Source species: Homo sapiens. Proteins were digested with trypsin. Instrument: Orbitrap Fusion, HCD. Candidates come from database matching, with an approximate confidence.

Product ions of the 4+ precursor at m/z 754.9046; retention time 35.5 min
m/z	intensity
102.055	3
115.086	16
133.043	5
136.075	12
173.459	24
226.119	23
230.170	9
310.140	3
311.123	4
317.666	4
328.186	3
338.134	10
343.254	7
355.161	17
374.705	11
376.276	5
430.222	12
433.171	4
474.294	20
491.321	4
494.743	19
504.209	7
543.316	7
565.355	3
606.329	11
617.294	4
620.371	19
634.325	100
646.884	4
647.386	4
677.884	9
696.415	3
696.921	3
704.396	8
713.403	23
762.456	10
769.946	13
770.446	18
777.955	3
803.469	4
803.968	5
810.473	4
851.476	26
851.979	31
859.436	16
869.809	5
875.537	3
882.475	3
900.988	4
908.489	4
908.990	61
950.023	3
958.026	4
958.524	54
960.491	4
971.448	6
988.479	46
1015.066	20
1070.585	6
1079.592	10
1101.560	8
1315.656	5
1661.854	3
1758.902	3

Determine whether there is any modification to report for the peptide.
Reportable modification: yes; a TMT 6/10/11-plex tag on the N-terminus, carbamidomethylation on C3, a TMT 6/10/11-plex tag on K14 and a TMT 6/10/11-plex tag on K15.

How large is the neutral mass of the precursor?
3015.589 Da, calculated as (m/z − 1.00728) × 4.

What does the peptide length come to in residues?
Length: 19 residues.

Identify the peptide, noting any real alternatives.
[+229.1629]-LMC[+57.0215]PQEIVDYIADK[+229.1629]K[+229.1629]DVYE, near certain

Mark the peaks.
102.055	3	imm. E
115.086	16	none
133.043	5	imm. C(cam)
136.075	12	imm. Y
173.459	24	none
226.119	23	int PQ
230.170	9	cleaved tag
310.140	3	none
311.123	4	y2
317.666	4	none
328.186	3	int IVD
338.134	10	none
343.254	7	b1
355.161	17	int PQE
374.705	11	none
376.276	5	none
430.222	12	none
433.171	4	none
474.294	20	b2
491.321	4	none
494.743	19	none
504.209	7	none
543.316	7	none
565.355	3	none
606.329	11	y11^3
617.294	4	none
620.371	19	y6^2
634.325	100	b3
646.884	4	none
647.386	4	none
677.884	9	y7^2
696.415	3	none
696.921	3	none
704.396	8	y8-H2O^2
713.403	23	y8^2
762.456	10	none
769.946	13	y9^2
770.446	18	y9^2 M+1
777.955	3	none
803.469	4	none
803.968	5	none
810.473	4	none
851.476	26	y10^2
851.979	31	y10^2 M+1
859.436	16	b5
869.809	5	b16^3
875.537	3	none
882.475	3	y5
900.988	4	none
908.489	4	none
908.990	61	y11^2
950.023	3	none
958.026	4	none
958.524	54	y12^2
960.491	4	none
971.448	6	b6-NH3
988.479	46	b6
1015.066	20	y13^2
1070.585	6	y14-H2O^2
1079.592	10	y14^2
1101.560	8	b7
1315.656	5	b9
1661.854	3	none
1758.902	3	none

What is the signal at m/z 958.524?
Ion: y12^2. m/z: 958.524. Corresponds to the last 12 residues (VDYIADKKDVYE), charge 2+.

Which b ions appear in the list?
b1, b2, b3, b5, b6, b7, b9 and b16.

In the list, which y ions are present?
y2, y5, y6, y7, y8, y9, y10, y11, y12, y13 and y14.